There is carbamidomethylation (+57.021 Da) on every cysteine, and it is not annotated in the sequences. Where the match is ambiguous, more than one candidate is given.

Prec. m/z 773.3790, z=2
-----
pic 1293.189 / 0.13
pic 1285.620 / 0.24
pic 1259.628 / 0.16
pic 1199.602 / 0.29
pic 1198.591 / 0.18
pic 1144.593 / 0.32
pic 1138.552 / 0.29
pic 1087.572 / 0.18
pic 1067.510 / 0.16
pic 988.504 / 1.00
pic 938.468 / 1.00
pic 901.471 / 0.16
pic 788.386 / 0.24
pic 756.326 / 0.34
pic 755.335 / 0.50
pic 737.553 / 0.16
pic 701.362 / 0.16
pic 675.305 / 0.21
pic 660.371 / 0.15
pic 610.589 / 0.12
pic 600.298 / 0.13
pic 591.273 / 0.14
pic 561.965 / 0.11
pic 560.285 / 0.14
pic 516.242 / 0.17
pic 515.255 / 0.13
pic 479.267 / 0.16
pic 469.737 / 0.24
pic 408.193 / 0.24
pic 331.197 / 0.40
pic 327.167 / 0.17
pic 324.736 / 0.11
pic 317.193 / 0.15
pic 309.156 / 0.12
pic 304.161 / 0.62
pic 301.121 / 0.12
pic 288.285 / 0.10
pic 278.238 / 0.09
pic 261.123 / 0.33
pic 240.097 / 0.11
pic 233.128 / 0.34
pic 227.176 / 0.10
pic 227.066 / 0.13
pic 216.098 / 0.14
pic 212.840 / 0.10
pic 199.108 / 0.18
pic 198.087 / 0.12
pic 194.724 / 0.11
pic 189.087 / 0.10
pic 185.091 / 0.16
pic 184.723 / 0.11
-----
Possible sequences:
#1 GASADGVSLLDQDAAR (99%)
Modifications: none
Molecular formula: C62H104N20O26
Theoretical neutral mass: 1544.7431 Da
Share of listed intensity explained: 24%
Source protein: GIT Spa2 homology (SHD) domain-containing protein (CTHT_0060380, G0SF08)
Position in protein: 591-606
Species: Chaetomium thermophilum
Precursor neutral mass: 1544.743 Da
Residues whose order the peaks leave open: G1-S3, D11-D13, A14-R16
Matched peaks: y3 +AAR at 317.193 | y6 +DQD at 675.305 | y7 +L at 788.386 | y8 +L at 901.471 | y9 +S at 988.504 | y10 +V at 1087.572 | y11 +G at 1144.593 | y12 +D at 1259.628 | b3 +GAS at 216.098 | b3-H2O at 198.087

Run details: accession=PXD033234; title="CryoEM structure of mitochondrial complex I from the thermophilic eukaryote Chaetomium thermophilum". Species: Thermochaetoides thermophila. Recorded for this sample: material: purified mitochondrial complex I. The peptides come from proteins digested with trypsin. Fragment spectra were generated by HCD and measured on Orbitrap Fusion Lumos.